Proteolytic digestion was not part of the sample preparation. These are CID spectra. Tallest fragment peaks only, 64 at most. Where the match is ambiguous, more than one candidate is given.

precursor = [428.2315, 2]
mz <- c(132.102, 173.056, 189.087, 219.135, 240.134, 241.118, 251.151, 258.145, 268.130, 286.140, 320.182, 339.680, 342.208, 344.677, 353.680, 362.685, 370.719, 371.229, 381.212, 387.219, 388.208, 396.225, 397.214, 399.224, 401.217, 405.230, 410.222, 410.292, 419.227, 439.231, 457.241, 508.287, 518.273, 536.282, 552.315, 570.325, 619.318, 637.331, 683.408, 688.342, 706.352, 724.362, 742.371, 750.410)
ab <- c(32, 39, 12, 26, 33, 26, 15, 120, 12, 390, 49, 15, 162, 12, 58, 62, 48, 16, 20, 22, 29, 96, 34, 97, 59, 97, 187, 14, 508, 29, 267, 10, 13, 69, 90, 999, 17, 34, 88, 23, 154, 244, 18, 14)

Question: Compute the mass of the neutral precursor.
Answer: It comes to 854.448 Da, via (m/z − 1.00728) × 2.

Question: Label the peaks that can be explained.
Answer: 132.102 -> y(1), 219.135 -> y(2), 320.182 -> y(3), 457.241 -> y(4), 570.325 -> y(5), 683.408 -> y(6), 342.208 -> y(6)²⁺, 370.719 -> y(7)²⁺, 173.056 -> b(2), 286.140 -> b(3), 399.224 -> b(4), 536.282 -> b(5), 637.331 -> b(6), 724.362 -> b(7), 362.685 -> b(7)²⁺, 439.231 -> y(4)-H2O, 552.315 -> y(5)-H2O, 268.130 -> b(3)-H2O, 381.212 -> b(4)-H2O, 518.273 -> b(5)-H2O, 619.318 -> b(6)-H2O, 706.352 -> b(7)-H2O, 353.680 -> b(7)-H2O²⁺, 258.145 -> a(3), 371.229 -> a(4), 508.287 -> a(5), 419.227 -> prec-H2O²⁺, 189.087 -> int TS, 251.151 -> int IH

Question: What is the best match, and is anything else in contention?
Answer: DGLIHTSL
Chance of being right: 99%

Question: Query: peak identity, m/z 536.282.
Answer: That's b(5) at m/z 536.282, in other words the first 5 residues (DGLIH), charge 1+.

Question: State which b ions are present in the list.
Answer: b2, b3, b4, b5, b6 and b7.

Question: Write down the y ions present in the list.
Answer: y1, y2, y3, y4, y5, y6 and y7.